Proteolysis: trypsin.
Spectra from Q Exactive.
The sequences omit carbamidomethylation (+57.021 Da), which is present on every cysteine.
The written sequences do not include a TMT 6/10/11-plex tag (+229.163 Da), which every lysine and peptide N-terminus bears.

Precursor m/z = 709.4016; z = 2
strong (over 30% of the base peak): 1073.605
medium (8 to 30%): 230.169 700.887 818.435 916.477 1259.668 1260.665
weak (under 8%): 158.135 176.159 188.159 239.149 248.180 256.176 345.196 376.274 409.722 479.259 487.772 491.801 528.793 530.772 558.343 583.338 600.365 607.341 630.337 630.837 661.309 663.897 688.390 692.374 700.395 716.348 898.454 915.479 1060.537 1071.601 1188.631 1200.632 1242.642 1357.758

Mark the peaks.
376.274 = y1 +K; 607.341 = y3 +AC; 818.435 = y5 +PN; 409.722 = y5²⁺; 487.772 = y6²⁺ +R; 1073.605 = y7 +V; 345.196 = b1 +D; 600.365 = b3 +VR; 479.259 = y6-NH3²⁺; 528.793 = y7-NH3²⁺; 583.338 = b3-NH3; 700.395 = p-H2O²⁺; 700.887 = p-NH3²⁺; 256.176 = internal-VR; 230.169 = cleaved tag

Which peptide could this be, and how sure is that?
DVRPNACK, probable

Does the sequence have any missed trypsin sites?
No missed sites.

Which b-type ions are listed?
b1 and b3.

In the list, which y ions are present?
y1, y3, y5, y6 and y7.